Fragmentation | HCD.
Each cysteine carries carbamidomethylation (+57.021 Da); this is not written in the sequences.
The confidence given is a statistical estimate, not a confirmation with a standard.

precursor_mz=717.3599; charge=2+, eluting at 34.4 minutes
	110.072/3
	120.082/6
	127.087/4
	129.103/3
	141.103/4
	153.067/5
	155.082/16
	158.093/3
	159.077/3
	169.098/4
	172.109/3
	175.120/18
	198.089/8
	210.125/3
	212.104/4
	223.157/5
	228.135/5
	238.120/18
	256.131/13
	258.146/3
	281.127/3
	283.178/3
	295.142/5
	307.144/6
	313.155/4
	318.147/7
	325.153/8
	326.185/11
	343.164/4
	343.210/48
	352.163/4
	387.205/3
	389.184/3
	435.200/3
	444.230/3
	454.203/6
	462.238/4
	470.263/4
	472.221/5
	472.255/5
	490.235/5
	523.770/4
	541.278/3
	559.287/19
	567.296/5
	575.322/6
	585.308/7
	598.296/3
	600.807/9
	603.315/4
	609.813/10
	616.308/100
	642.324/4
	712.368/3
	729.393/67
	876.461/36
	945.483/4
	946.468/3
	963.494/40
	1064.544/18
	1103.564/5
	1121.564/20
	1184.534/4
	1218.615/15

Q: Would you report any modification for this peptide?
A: None to report.

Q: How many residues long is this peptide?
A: Peptide length = 15 residues.

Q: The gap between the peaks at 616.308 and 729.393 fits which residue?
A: The interval measures 113.085 and matches leucine or isoleucine (L/I), residue mass 113.084.

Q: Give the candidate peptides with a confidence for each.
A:
  GSAPGTSFLGSEPAR (confidence 99%)

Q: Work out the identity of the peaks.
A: 120.082 [immonium F] | 127.087 [int(PG-CO)] | 141.103 [int(AP-CO)] | 155.082 [int(PG)] | 158.093 [y1-NH3] | 159.077 [int(SA)] | 169.098 [int(AP)] | 175.120 [y1] | 198.089 [b3-H2O] | 238.120 [int(SAP-H2O)] | 256.131 [int(SAP)] | 258.146 [int(LGS)] | 295.142 [b4-H2O] | 313.155 [b4] | 326.185 [y3-NH3] | 343.164 [int(PGTS)] | 343.210 [y3] | 352.163 [b5-H2O] | 472.255 [y4] | 490.235 [int(PGTSF)] | 523.770 [y10-H2O²⁺] | 541.278 [y5-H2O] | 559.287 [y5] | 598.296 [y6-H2O] | 600.807 [y12-H2O²⁺] | 603.315 [int(PGTSFL)] | 609.813 [y12²⁺] | 616.308 [y6] | 712.368 [y7-NH3] | 729.393 [y7] | 876.461 [y8] | 945.483 [y9-H2O] | 946.468 [y9-NH3] | 963.494 [y9] | 1064.544 [y10] | 1103.564 [y11-H2O] | 1121.564 [y11] | 1218.615 [y12]

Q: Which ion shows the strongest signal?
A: The m/z 616.308 peak is y6, meaning the last 6 residues (GSEPAR), charge 1+.